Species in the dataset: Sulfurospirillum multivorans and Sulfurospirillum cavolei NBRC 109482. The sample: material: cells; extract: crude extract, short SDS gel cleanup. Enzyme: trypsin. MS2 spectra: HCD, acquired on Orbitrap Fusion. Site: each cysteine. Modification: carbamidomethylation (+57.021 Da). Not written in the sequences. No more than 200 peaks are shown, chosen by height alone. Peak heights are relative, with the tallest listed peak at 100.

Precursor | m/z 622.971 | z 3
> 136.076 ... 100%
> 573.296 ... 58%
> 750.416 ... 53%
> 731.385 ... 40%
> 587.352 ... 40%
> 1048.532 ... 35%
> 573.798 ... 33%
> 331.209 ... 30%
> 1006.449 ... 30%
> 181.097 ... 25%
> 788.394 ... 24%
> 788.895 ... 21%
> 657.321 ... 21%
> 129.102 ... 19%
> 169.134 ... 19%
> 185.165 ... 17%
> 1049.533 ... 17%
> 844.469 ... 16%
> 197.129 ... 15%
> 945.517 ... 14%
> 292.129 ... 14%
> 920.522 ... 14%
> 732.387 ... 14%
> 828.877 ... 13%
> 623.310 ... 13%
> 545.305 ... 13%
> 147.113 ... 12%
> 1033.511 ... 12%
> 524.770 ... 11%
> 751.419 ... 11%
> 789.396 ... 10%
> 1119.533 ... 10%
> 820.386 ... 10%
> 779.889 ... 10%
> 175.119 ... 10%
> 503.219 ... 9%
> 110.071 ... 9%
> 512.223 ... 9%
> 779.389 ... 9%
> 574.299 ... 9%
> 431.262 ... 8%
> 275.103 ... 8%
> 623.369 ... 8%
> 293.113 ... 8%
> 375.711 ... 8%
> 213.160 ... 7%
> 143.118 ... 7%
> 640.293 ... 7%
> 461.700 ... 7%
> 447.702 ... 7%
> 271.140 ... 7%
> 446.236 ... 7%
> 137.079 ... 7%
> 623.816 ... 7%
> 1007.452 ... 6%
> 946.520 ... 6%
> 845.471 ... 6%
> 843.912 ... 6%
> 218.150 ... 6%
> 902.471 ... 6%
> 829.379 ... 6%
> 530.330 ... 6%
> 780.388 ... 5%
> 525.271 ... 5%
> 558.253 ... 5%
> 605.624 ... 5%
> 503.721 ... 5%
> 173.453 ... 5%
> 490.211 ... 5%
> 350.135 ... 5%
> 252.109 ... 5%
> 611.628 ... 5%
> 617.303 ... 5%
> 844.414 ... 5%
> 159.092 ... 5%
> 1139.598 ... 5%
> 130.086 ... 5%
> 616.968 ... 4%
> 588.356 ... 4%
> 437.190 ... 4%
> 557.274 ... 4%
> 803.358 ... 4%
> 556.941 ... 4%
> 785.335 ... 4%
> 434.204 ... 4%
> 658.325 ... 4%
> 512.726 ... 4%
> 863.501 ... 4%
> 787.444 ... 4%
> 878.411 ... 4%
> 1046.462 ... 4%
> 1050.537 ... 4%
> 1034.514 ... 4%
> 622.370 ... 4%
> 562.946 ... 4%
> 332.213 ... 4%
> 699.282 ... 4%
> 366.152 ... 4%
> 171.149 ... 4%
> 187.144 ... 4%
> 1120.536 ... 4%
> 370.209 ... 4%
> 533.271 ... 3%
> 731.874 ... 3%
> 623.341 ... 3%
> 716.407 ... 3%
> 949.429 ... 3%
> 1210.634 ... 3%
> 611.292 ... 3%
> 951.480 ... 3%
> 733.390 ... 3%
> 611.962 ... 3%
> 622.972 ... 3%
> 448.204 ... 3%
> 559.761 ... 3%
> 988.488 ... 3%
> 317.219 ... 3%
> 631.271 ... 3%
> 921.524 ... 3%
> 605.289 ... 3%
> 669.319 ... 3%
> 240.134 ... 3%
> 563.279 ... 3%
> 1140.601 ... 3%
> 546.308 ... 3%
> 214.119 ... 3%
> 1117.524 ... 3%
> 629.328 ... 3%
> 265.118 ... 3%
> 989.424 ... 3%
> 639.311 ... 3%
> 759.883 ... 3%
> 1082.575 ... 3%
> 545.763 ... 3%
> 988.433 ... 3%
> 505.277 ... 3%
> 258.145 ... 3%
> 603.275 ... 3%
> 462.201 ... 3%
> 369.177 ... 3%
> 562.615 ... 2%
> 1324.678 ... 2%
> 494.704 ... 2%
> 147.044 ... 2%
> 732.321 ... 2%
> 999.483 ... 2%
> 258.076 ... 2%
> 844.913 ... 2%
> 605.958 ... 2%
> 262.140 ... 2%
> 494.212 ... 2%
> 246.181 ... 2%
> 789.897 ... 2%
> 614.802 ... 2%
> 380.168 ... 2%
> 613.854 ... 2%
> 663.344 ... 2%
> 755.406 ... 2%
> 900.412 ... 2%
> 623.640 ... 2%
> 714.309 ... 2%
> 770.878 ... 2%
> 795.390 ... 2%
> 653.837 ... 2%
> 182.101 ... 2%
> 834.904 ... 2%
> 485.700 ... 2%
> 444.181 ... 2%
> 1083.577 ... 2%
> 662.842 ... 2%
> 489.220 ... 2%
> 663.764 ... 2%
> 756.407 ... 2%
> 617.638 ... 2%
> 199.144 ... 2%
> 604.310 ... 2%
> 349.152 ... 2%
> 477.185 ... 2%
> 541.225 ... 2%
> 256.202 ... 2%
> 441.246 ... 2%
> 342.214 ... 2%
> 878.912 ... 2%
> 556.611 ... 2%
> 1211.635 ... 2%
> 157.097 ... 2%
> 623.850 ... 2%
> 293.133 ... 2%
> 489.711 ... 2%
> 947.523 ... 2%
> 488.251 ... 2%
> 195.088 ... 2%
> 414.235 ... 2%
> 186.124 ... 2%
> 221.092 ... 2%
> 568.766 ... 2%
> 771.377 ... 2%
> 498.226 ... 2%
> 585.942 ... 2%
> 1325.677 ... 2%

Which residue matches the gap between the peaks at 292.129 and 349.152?
A difference of 57.023 is observed; it matches glycine (G), residue mass 57.021.

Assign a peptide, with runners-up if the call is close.
#1 YQGGHNAGHTIWVDGVR (confidence 99%)

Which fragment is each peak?
mz,ion
175.119,y1
331.209,y3
446.236,y4
545.305,y5
731.385,y6
844.469,y7
945.517,y8
1082.575,y9
1139.598,y10
1210.634,y11
1324.678,y12
662.842,y12 2+
759.883,y14 2+
788.394,y15 2+
292.129,b2
349.152,b3
785.335,b8
461.700,b9 2+
512.223,b10 2+
568.766,b11 2+
653.837,y12-H2O 2+
779.389,y15-H2O 2+
843.912,y16-NH3 2+
275.103,b2-NH3
503.219,b10-H2O 2+
559.761,b11-H2O 2+
616.968,precursor-H2O 3+
622.972,precursor 3+
252.109,int GGH
366.152,int GGHN
380.168,int QGGH
110.071,immonium H
136.076,immonium Y
159.092,immonium W
137.079,immonium Y 13C
293.133,b2 13C
332.213,y3 13C
462.201,b9 2+ 13C
503.721,b10-H2O 2+ 13C
512.726,b10 2+ 13C
546.308,y5 13C
617.303,precursor-H2O 3+ 13C
617.638,precursor-H2O 3+ 13C2
663.344,y12 2+ 13C
732.387,y6 13C
733.390,y6 13C2
779.889,y15-H2O 2+ 13C
780.388,y15-H2O 2+ 13C2
788.895,y15 2+ 13C
789.396,y15 2+ 13C2
789.897,y15 2+ 13C3
844.414,y16-NH3 2+ 13C
844.913,y16-NH3 2+ 13C2
845.471,y7 13C
946.520,y8 13C
947.523,y8 13C2
1083.577,y9 13C
1140.601,y10 13C
1211.635,y11 13C
1325.677,y12 13C
Another precursor seems to contribute: KEENGVYEGIYGVNVAK, 3+, precursor 623.65. Ions: y1 147.113, y2 218.150, b2 258.145, y3 317.219, y4 431.262, y5 530.330, b5 558.253, y6 587.352, b6 657.321, y7 750.416, b7 820.386, y8 863.501, y9 920.522, b8 949.429, b9 1006.449, b10 1119.533